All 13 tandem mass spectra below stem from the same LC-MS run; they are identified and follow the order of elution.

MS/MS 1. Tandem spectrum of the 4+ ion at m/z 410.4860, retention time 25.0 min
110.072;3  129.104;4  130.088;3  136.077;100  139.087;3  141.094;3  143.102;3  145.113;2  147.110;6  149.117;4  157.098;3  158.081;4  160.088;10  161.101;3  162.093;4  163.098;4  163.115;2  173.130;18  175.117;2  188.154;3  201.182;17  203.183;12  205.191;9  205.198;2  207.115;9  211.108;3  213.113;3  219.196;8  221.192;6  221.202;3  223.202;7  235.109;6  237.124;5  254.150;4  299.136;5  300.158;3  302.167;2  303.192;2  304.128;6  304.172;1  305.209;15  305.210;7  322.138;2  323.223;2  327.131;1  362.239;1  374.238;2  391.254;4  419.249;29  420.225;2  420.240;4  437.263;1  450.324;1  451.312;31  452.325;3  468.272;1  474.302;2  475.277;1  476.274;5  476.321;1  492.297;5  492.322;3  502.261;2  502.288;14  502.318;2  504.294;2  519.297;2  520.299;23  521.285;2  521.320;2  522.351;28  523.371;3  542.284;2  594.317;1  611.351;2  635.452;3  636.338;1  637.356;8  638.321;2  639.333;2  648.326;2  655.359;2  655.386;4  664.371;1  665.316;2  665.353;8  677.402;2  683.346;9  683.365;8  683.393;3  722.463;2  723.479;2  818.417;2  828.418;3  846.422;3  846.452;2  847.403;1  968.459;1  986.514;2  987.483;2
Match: [iTRAQ8plex]-NTYYASIAK[iTRAQ8plex]
Reliability: 99%
Close rivals: -
Ion assignments:
136.08  imm Y
299.14  internal-YY-CO
304.13  internal-YAS-H2O
305.21  whole tag
322.14  internal-YAS
327.13  internal-YY
391.25  a1
419.25  b1
451.31  y1
492.30  a2
502.29  b2-H2O
520.30  b2
522.35  y2
655.36  a3
665.35  b3-H2O
683.37  b3
722.46  y4
828.42  b4-H2O
846.42  b4
987.48  b6-NH3

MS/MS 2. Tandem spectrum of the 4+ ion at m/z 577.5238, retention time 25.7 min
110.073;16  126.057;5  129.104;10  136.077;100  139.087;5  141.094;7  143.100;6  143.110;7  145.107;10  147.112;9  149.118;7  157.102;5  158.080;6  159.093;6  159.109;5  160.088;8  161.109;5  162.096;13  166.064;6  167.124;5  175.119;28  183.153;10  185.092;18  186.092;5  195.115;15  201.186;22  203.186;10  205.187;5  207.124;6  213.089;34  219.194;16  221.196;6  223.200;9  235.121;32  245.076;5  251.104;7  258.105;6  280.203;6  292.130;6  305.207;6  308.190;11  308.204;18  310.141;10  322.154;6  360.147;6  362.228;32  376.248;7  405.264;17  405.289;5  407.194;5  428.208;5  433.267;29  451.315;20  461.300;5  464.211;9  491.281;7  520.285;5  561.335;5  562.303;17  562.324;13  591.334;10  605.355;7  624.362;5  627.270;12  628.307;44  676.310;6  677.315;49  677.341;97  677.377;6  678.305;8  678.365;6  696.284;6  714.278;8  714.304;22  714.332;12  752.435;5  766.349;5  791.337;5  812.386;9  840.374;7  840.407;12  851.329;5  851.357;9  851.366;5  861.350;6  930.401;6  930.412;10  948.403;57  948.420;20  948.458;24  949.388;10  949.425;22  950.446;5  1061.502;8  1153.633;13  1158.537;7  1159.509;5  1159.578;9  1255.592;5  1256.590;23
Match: [iTRAQ8plex]-GAEDYPDPPIPHSYSSDR
Reliability: 99%
Close rivals: -
Ion assignments:
110.07  imm H
136.08  imm Y
175.12  y1
310.14  internal-PDP
322.15  internal-PHS
360.15  y3-NH3
362.23  b1
407.19  internal-PDPP
433.27  b2
464.21  y4
562.32  b3
627.27  y5
628.31  y11(2+)
677.32  y12-NH3(2+)
677.34  b4
696.28  y6-H2O
714.30  y6
840.41  b5
851.37  y7
930.40  y8-H2O
948.42  y8
949.43  y8 iso1
1061.50  y9
1158.54  y10
1255.59  y11

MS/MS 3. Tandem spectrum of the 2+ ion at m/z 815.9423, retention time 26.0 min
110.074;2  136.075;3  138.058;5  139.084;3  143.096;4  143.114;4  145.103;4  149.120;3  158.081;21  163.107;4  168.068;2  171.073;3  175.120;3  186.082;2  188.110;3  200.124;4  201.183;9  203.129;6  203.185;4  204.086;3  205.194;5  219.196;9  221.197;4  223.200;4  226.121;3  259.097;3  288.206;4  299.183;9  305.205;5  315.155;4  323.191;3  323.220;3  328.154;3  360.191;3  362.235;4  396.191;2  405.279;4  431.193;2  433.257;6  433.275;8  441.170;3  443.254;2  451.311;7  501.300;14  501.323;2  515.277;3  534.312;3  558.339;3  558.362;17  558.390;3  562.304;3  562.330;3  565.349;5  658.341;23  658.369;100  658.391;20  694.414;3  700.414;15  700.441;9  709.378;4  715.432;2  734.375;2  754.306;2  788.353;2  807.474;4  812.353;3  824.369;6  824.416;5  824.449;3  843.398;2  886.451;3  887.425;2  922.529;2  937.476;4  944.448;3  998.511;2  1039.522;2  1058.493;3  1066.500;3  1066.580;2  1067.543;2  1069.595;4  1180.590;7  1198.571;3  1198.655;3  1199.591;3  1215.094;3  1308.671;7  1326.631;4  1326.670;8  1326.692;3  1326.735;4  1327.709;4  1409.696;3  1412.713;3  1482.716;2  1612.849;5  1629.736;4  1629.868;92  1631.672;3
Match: [iTRAQ8plex]-QEFDLENK[iTRAQ8plex]
Reliability: 90%
Close rivals: -
Ion assignments:
405.28  a1
433.28  b1
451.31  y1
534.31  a2
562.30  b2
694.41  y3
709.38  b3
807.47  y4
824.42  b4
922.53  y5
937.48  b5
1069.60  y6
1180.59  b7
1198.66  y7

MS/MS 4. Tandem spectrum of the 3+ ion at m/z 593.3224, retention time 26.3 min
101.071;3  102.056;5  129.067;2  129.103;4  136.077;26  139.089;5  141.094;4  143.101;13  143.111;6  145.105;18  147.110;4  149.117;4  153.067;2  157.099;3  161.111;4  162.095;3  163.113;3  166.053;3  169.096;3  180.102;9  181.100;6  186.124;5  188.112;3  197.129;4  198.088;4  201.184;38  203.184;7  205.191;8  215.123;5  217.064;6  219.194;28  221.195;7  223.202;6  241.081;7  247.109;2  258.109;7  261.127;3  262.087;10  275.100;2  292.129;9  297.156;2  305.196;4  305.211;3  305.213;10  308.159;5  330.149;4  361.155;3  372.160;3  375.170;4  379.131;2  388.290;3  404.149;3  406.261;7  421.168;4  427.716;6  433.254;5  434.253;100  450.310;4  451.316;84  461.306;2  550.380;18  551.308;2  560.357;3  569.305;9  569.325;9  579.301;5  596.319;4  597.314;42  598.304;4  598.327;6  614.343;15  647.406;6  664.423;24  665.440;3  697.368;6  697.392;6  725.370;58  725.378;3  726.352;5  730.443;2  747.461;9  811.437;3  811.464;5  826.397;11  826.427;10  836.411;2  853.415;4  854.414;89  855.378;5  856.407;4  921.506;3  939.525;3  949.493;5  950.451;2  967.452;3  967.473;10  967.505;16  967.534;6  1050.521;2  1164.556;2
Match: [iTRAQ8plex]-EYQELM[Oxidation]NVK[iTRAQ8plex]
Reliability: 99%
Close rivals: -
Ion assignments:
101.07  imm Q
136.08  imm Y
258.11  internal-QE
261.13  internal-LM[Oxidation]
292.13  internal-YQ
305.21  whole tag
375.17  internal-LM[Oxidation]N
406.26  a1
421.17  internal-YQE
434.25  b1
451.32  y1
550.38  y2
569.33  a2
579.30  b2-H2O
597.31  b2
647.41  y3-NH3
664.42  y3
697.39  a3
725.38  b3
747.46  y4-CH4SO
811.46  y4
836.41  b4-H2O
854.41  b4
949.49  b5-H2O
967.51  b5

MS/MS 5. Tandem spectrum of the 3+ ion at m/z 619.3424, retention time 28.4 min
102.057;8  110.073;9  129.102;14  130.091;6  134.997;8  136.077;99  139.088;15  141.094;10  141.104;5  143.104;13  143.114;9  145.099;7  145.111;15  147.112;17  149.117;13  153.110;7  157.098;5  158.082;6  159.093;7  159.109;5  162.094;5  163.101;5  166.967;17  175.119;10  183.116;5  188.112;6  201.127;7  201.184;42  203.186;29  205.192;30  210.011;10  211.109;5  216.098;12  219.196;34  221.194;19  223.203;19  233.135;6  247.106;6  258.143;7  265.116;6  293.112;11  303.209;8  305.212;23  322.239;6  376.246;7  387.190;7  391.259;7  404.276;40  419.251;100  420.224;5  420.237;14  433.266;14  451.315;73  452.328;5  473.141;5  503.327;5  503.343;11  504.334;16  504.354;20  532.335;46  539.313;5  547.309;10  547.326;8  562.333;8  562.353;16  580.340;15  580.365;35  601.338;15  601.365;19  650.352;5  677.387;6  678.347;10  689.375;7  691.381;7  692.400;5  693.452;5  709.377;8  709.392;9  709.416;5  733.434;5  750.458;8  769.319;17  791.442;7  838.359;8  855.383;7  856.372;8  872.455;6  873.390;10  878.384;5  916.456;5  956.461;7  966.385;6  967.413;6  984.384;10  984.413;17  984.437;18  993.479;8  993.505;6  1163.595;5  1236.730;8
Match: [iTRAQ8plex]-VVQC[Carbamidomethyl]SDLGLEK[iTRAQ8plex]
Reliability: 90%
Close rivals: -
Ion assignments:
305.21  whole tag
404.28  b1
451.32  y1
503.34  b2
562.35  y2-H2O
580.37  y2
693.45  y3
733.43  y4-NH3
750.46  y4
791.44  b4
993.51  b6
1163.60  b8

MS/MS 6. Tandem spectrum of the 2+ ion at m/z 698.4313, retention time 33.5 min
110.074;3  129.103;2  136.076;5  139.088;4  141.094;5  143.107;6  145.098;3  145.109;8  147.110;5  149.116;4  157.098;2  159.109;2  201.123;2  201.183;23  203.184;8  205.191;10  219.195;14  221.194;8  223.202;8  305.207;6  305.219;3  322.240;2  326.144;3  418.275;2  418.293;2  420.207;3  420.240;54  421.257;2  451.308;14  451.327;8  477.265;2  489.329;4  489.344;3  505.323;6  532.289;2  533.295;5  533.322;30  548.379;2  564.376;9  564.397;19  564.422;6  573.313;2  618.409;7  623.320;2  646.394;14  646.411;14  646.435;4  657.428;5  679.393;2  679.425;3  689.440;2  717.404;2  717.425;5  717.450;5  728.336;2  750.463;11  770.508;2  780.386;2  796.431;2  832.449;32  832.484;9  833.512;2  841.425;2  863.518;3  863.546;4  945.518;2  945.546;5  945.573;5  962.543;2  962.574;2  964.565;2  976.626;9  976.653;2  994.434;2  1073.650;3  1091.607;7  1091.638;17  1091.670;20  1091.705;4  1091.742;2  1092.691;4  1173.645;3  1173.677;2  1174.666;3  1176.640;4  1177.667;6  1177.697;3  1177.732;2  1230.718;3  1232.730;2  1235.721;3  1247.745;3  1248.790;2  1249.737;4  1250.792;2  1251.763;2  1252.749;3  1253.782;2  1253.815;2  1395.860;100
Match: [iTRAQ8plex]-DLIADLK[iTRAQ8plex]
Reliability: 99%
Close rivals: -
Ion assignments:
420.24  b1
451.33  y1
505.32  a2
533.32  b2
564.40  y2
618.41  a3
646.41  b3
679.43  y3
689.44  parent-H2O(2+)
717.45  b4
750.46  y4
832.48  b5
863.55  y5
945.55  b6
976.63  y6
1395.86  parent

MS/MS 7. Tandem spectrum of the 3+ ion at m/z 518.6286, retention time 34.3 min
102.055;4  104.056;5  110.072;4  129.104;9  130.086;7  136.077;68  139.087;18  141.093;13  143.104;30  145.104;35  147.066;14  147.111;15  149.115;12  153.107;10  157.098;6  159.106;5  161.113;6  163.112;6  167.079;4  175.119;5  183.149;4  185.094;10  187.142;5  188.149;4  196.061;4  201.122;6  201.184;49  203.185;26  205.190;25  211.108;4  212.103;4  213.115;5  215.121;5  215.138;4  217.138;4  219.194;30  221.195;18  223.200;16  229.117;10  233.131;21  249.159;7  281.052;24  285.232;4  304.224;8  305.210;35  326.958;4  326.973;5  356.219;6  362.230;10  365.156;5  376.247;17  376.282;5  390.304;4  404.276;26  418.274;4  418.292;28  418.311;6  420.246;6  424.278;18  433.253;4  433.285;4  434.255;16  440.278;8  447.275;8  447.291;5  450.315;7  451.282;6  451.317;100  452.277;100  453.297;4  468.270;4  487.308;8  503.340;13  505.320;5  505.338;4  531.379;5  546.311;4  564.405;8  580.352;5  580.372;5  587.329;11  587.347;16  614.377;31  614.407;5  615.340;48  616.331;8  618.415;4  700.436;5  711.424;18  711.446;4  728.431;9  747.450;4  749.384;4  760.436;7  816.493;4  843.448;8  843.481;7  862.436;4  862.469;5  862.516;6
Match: [iTRAQ8plex]-FYIDPYK[iTRAQ8plex]
Reliability: 98%
Close rivals: -
Ion assignments:
136.08  imm Y
305.21  whole tag
356.22  y3(2+)
424.28  a1
451.32  y1
452.28  b1
587.35  a2
614.38  y2
615.34  b2
700.44  a3
711.42  y3
728.43  b3
843.45  b4

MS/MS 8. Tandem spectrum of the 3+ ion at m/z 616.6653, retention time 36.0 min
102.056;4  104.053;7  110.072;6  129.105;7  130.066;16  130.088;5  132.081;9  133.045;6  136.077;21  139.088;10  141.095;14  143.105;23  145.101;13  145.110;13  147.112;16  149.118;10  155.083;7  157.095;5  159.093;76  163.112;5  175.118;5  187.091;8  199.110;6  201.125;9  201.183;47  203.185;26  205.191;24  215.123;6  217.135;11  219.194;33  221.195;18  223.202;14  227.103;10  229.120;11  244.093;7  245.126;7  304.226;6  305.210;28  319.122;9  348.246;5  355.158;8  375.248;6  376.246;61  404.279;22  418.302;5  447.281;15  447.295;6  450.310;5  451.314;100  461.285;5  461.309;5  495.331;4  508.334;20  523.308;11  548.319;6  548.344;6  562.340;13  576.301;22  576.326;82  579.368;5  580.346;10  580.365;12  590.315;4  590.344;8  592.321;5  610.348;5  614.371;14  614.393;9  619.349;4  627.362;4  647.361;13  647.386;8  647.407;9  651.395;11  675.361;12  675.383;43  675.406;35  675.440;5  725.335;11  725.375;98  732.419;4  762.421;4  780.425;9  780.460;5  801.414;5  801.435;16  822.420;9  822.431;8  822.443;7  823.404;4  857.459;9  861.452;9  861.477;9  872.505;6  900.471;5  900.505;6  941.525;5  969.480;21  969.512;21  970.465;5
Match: [iTRAQ8plex]-AFSDPFVEAEK[iTRAQ8plex]
Reliability: 99%
Close rivals: -
Ion assignments:
305.21  whole tag
376.25  b1
451.31  y1
495.33  a2
523.31  b2
562.34  y2-H2O
580.37  y2
610.35  b3
651.40  y3
725.38  b4
762.42  y4-H2O
780.43  y4
822.43  b5
969.51  b6

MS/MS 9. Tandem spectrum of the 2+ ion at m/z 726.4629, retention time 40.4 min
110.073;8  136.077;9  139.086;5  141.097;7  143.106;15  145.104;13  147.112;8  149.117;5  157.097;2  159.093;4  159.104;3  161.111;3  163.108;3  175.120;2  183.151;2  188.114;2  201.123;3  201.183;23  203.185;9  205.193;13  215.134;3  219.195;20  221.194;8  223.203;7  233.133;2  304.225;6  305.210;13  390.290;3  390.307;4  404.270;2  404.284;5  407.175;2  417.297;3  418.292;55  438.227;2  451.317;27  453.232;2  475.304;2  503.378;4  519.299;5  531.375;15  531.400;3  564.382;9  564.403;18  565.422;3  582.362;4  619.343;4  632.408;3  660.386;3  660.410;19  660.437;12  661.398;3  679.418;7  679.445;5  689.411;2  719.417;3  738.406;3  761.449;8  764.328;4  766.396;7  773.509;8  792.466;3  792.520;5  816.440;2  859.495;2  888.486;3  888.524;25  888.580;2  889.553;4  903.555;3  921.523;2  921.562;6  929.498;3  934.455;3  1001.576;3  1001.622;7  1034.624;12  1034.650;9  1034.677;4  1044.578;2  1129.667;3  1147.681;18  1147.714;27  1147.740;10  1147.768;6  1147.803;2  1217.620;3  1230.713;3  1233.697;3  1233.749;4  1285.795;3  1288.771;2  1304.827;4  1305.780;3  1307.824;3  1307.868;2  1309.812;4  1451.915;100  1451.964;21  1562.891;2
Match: [iTRAQ8plex]-LLEIDLK[iTRAQ8plex]
Reliability: 99%
Close rivals: -
Ion assignments:
305.21  whole tag
390.31  a1
418.29  b1
451.32  y1
503.38  a2
531.38  b2
564.40  y2
660.41  b3
679.42  y3
773.51  b4
792.52  y4
888.52  b5
903.56  y5-H2O
921.56  y5
1001.62  b6
1034.65  y6

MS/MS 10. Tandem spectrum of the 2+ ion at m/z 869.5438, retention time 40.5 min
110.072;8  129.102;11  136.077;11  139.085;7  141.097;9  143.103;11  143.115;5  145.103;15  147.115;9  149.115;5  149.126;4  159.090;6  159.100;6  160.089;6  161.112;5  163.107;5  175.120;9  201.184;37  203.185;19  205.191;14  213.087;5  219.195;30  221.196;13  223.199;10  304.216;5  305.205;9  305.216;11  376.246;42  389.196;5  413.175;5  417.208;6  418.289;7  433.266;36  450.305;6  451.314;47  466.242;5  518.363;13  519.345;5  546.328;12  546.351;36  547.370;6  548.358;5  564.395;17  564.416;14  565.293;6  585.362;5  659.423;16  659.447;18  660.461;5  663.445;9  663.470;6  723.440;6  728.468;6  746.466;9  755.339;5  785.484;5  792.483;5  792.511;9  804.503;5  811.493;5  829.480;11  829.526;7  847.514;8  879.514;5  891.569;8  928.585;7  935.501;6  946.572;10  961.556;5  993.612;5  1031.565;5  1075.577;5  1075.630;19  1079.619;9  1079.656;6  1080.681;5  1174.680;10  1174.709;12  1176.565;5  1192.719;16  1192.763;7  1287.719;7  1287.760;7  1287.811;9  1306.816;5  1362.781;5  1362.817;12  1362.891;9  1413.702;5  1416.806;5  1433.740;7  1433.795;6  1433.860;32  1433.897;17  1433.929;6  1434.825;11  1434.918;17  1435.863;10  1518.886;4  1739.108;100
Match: [iTRAQ8plex]-AGIISTVEVLK[iTRAQ8plex]
Reliability: 99%
Close rivals: -
Ion assignments:
376.25  b1
433.27  b2
451.31  y1
518.36  a3
546.35  b3
547.37  y2-NH3
564.40  y2
659.45  b4
663.47  y3
728.47  b5-H2O
746.47  b5
792.51  y4
847.51  b6
891.57  y5
928.59  b7-H2O
946.57  b7
1075.63  b8
1079.66  y7
1174.71  b9
1192.76  y8
1287.76  b10
1287.81  y9-H2O
1362.82  y10

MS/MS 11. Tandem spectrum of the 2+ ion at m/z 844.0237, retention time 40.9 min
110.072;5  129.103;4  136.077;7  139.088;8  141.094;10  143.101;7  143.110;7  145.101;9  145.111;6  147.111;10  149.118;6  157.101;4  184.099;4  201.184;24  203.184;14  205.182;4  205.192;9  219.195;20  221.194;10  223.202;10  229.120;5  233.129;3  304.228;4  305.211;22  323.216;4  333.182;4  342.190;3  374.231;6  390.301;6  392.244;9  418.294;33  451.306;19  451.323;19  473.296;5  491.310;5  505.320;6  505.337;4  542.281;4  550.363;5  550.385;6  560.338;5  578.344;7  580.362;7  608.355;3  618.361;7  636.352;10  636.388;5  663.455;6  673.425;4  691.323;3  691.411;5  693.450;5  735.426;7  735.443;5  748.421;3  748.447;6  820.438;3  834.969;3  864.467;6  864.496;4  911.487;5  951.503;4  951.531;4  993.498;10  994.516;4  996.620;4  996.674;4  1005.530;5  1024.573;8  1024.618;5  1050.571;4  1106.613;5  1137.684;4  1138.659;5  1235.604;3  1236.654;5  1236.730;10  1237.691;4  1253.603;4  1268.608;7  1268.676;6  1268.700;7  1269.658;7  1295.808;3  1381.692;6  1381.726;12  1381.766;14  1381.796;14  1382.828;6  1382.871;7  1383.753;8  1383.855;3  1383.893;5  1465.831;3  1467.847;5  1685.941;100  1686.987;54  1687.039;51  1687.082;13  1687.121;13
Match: [iTRAQ8plex]-SVSIGYLLVK[iTRAQ8plex]
Reliability: 90%
Close rivals: -
Ion assignments:
136.08  imm Y
305.21  whole tag
392.24  b1
451.32  y1
473.30  b2-H2O
491.31  b2
550.39  y2
560.34  b3-H2O
578.34  b3
673.43  b4-H2O
748.45  b5
996.62  y6
1024.62  b7
1137.68  b8
1236.73  b9
1295.81  y9

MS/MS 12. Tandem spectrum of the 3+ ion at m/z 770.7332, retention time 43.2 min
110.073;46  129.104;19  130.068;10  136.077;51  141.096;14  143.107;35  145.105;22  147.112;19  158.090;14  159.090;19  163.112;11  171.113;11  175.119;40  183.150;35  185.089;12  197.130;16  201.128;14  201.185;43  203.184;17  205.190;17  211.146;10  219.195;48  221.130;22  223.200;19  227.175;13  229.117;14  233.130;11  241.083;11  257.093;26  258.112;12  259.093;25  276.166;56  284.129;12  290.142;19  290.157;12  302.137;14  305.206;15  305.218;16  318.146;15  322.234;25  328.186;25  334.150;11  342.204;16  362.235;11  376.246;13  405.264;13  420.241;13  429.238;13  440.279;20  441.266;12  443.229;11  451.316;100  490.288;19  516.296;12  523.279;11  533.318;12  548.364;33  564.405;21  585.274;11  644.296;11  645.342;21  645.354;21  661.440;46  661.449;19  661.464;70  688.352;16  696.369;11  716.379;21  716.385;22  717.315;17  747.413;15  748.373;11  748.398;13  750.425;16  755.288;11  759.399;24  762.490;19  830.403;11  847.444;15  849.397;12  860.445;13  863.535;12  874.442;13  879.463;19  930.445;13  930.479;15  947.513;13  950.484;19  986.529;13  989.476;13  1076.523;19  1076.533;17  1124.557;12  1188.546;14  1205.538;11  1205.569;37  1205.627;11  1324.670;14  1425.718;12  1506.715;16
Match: [iTRAQ8plex]-GLSEGHTFQVAEFIVDTR
Reliability: 90%
Close rivals: -
Ion assignments:
110.07  imm H
158.09  y1-NH3
175.12  y1
276.17  y2
362.24  b1
716.38  b11(2+)
750.43  y6
879.46  y7
950.48  y8
986.53  b7
1324.67  y11
1425.72  y12

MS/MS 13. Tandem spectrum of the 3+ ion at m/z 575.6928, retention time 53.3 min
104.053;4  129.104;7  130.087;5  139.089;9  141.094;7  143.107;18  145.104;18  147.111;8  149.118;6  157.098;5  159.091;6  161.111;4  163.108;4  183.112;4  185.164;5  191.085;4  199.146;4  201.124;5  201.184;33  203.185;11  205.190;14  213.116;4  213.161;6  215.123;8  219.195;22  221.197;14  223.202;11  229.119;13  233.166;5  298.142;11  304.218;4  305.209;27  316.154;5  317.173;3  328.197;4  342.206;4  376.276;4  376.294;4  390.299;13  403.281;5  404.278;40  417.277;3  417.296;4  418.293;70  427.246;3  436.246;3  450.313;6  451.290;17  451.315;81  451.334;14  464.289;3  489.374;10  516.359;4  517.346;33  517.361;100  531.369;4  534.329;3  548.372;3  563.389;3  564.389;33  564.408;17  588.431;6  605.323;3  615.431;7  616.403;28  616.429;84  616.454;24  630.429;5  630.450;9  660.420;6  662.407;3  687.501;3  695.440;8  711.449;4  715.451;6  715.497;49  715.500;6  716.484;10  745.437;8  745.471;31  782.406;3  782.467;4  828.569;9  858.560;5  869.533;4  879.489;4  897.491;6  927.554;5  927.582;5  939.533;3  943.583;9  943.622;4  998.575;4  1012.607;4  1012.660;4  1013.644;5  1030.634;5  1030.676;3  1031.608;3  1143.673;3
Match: [iTRAQ8plex]-IVVVLDSMIK[iTRAQ8plex]
Reliability: 99%
Close rivals: -
Ion assignments:
104.05  imm M
305.21  whole tag
390.30  a1
418.29  b1
451.32  y1
489.37  a2
517.36  b2
564.41  y2
588.43  a3
616.43  b3
687.50  a4
695.44  y3
715.50  b4
782.47  y4
828.57  b5
879.49  y5-H2O
897.49  y5
943.62  b6
1012.61  b7-H2O
1030.63  b7
1143.67  b8-H2O

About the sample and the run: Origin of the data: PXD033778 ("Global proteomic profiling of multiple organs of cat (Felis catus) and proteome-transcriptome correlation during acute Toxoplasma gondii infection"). The biological source of the sample is Felis catus. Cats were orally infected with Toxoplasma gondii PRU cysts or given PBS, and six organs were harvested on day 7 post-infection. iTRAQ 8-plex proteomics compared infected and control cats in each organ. The sample: time: 7 days post-infection. Proteins were cut into peptides with trypsin. These spectra were measured on TripleTOF 5600.